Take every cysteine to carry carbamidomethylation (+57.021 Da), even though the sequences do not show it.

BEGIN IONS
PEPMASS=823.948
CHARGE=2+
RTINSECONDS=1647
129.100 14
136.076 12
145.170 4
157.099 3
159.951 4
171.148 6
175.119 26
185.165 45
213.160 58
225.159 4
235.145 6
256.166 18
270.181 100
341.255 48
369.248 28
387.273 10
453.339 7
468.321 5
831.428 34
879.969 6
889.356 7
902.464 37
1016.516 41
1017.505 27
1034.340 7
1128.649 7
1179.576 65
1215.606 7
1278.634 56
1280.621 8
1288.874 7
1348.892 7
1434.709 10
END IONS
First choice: VLGVVYNASNNELVR, 0.99
Modified residues: none; Bond coverage: 9 of 14; Taxon: Acanthamoeba castellanii; Neutral mass: 1645.881 Da; Order not shown by the fragments: V1-L2, S9-E12, L13-V14
Explained peaks: Y immonium (136.076), internal-GV (157.099), y1 (175.119), a2 (185.165), b2 (213.160), internal-GVV (256.166), b3 (270.181), a4 (341.255), b4 (369.248), y3 (387.273), b5 (468.321), y7 (831.428), y8 (902.464), y9 (1016.516), y10 (1179.576), y11 (1278.634), y13 (1434.709)

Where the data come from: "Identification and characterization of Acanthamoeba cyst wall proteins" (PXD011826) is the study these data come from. Sample species: Acanthamoeba castellanii str. Neff. Sample conditions: strain: Neff; material: purified mature cyst walls. The peptides result from digestion with trypsin.